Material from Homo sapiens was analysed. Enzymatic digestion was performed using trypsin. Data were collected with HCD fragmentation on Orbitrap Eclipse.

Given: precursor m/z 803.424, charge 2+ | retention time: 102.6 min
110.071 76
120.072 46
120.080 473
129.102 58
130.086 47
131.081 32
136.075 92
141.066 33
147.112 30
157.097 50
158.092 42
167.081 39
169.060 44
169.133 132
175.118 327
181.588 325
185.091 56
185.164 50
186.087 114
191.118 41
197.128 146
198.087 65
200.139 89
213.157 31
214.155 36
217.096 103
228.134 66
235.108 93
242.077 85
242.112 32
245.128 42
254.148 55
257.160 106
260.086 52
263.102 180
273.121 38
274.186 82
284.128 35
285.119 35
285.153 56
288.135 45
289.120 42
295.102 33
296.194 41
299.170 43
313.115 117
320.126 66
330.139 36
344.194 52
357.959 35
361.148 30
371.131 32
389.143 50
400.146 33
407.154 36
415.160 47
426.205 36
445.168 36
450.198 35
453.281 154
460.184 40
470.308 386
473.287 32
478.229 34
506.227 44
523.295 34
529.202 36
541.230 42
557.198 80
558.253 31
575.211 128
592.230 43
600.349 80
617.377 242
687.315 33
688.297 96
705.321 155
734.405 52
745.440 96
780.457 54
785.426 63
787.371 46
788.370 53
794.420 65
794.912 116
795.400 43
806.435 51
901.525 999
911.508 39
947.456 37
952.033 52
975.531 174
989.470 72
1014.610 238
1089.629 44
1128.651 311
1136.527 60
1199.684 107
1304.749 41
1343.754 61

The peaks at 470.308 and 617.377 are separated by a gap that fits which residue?
With a residue mass of 147.068, phenylalanine (F) matches the gap of 147.069.

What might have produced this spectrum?
* FDGSANLVGQFPVVR	0.99

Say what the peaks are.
[(120.080, "imm(F)"), (129.102, "int VG-CO"), (157.097, "int VG"), (158.092, "y1-NH3"), (169.133, "int PV-CO"), (175.118, "y1"), (186.087, "int AN"), (197.128, "int PV"), (200.139, "int NL-CO"), (228.134, "int NL"), (235.108, "a2"), (242.077, "int DGS-H2O"), (245.128, "int FP"), (257.160, "y2-NH3"), (260.086, "int DGS"), (263.102, "b2"), (273.121, "int SAN"), (274.186, "y2"), (285.153, "int VGQ"), (296.194, "int PVV"), (299.170, "int ANL"), (320.126, "b3"), (330.139, "int GSAN"), (344.194, "int FPV"), (389.143, "b4-H2O"), (407.154, "b4"), (453.281, "y4-NH3"), (460.184, "b5-H2O"), (470.308, "y4"), (575.211, "b6-NH3"), (592.230, "b6"), (600.349, "y11++"), (617.377, "y5"), (687.315, "b7-H2O"), (688.297, "b7-NH3"), (705.321, "b7"), (745.440, "y6"), (785.426, "y7-NH3"), (787.371, "b8-NH3"), (794.420, "prec-H2O++"), (794.912, "prec-NH3++"), (901.525, "y8"), (989.470, "b10"), (1014.610, "y9"), (1128.651, "y10"), (1136.527, "b11"), (1199.684, "y11"), (1343.754, "y13")]

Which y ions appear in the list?
y1, y2, y4, y5, y6, y8, y9, y10, y11 and y13.

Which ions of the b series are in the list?
b2, b3, b4, b6, b7, b10 and b11.

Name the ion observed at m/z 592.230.
Ion b6 is the peak at m/z 592.230: the first 6 residues (FDGSAN), charge 1+.

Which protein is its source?
Collagen alpha-3(VI) chain (COL6A3, P12111), residues 842 to 856.